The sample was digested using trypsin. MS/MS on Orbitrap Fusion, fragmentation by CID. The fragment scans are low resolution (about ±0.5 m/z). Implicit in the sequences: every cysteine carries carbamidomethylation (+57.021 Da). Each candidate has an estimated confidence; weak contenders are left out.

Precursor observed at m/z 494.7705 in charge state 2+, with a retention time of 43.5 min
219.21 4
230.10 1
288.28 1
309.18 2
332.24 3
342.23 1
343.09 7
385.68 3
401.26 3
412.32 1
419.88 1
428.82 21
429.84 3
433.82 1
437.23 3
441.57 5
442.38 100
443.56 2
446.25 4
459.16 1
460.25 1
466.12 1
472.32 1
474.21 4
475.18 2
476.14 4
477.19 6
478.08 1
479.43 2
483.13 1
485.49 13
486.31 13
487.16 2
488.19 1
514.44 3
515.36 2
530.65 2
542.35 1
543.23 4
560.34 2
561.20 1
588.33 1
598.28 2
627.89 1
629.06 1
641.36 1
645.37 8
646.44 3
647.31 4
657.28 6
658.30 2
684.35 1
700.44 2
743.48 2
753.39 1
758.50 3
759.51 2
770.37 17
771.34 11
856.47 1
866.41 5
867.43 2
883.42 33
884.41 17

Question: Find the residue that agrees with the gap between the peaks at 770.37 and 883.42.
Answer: Gap: 113.05 | Match: leucine or isoleucine (L/I) | Residue mass: 113.08

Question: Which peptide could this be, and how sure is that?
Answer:
1) IDLSNNLIS (confidence 99%)

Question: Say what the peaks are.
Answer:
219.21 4 y2
230.10 1 unassigned
288.28 1 unassigned
309.18 2 unassigned
332.24 3 y3
342.23 1 unassigned
343.09 7 unassigned
385.68 3 unassigned
401.26 3 a4
412.32 1 unassigned
419.88 1 unassigned
428.82 21 unassigned
429.84 3 unassigned
433.82 1 unassigned
437.23 3 unassigned
441.57 5 unassigned
442.38 100 unassigned
443.56 2 unassigned
446.25 4 y4
459.16 1 unassigned
460.25 1 unassigned
466.12 1 unassigned
472.32 1 unassigned
474.21 4 unassigned
475.18 2 unassigned
476.14 4 unassigned
477.19 6 unassigned
478.08 1 unassigned
479.43 2 unassigned
483.13 1 unassigned
485.49 13 precursor-H2O 2+
486.31 13 unassigned
487.16 2 unassigned
488.19 1 unassigned
514.44 3 unassigned
515.36 2 unassigned
530.65 2 unassigned
542.35 1 unassigned
543.23 4 unassigned
560.34 2 y5
561.20 1 unassigned
588.33 1 unassigned
598.28 2 unassigned
627.89 1 unassigned
629.06 1 unassigned
641.36 1 unassigned
645.37 8 unassigned
646.44 3 unassigned
647.31 4 y6
657.28 6 b6
658.30 2 b6 isotope
684.35 1 unassigned
700.44 2 unassigned
743.48 2 unassigned
753.39 1 unassigned
758.50 3 unassigned
759.51 2 unassigned
770.37 17 b7
771.34 11 b7 isotope
856.47 1 unassigned
866.41 5 b8-NH3
867.43 2 b8-NH3 isotope
883.42 33 b8
884.41 17 b8 isotope

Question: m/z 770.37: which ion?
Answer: m/z 770.37: b7, the first 7 residues (IDLSNNL), charge 1+.

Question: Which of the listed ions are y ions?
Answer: y2, y3, y4, y5 and y6.